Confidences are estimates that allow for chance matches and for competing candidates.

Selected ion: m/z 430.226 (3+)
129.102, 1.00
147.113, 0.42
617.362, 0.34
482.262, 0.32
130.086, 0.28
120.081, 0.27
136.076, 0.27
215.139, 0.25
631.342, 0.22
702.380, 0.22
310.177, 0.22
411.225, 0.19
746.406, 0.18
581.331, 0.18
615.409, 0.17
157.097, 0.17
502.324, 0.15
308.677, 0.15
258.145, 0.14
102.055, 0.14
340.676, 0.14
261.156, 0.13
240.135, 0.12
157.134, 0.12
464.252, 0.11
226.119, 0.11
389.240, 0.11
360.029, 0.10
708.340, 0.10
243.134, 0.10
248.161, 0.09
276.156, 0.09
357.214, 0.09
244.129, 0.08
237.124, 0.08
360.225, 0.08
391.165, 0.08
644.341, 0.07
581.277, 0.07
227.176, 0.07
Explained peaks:
y1-H2O+: 129.102
y1+: 147.113
y4+: 482.262
y1-NH3+: 130.086
immonium F: 120.081
immonium Y: 136.076
y2+: 310.177
y3+: 411.225
y5+: 581.331
immonium E: 102.055
y4-H2O+: 464.252
b6+: 708.340
b3+: 357.214
b6-CH4SO+: 644.341
Proposed peptide: VKEM(+15.99)GFVATYK
Certainty: 99%
Modified residues: oxidation on M4; Molecular formula: C59H93N13O17S; Matched intensity: 51%; Neutral mass: 1287.656 Da

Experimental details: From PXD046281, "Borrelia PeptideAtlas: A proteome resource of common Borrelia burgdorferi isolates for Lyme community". Derived from Borreliella burgdorferi. Experimental condition: run type: fraction series; strain: B31-5A4; extract: total proteome, high pH reversed-phase fractionation; fraction: fraction 9.